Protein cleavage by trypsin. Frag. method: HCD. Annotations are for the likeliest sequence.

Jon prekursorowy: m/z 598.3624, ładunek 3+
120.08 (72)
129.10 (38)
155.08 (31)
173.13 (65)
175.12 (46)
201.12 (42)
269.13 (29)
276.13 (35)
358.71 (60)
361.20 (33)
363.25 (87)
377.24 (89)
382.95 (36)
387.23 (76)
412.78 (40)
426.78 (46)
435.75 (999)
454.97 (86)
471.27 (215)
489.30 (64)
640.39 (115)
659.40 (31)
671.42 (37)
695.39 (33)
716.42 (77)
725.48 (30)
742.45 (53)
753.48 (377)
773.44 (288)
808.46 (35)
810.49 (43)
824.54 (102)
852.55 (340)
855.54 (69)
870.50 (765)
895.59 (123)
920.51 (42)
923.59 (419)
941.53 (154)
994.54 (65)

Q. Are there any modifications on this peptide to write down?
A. None.

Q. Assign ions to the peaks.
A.
175.12,y1
361.20,y2
489.30,y3
659.40,y5
716.42,y6
358.71,y6++
773.44,y7
387.23,y7++
870.50,y8
435.75,y8++
941.53,y9
471.27,y9++
640.39,b5
753.48,b6
377.24,b6++
852.55,b7
426.78,b7++
923.59,b8
725.48,a6
895.59,a8
155.08,internal PG
269.13,internal PGGG

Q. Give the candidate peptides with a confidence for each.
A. ALRLWLVAPGGGIKWR
Estimated confidence: 99%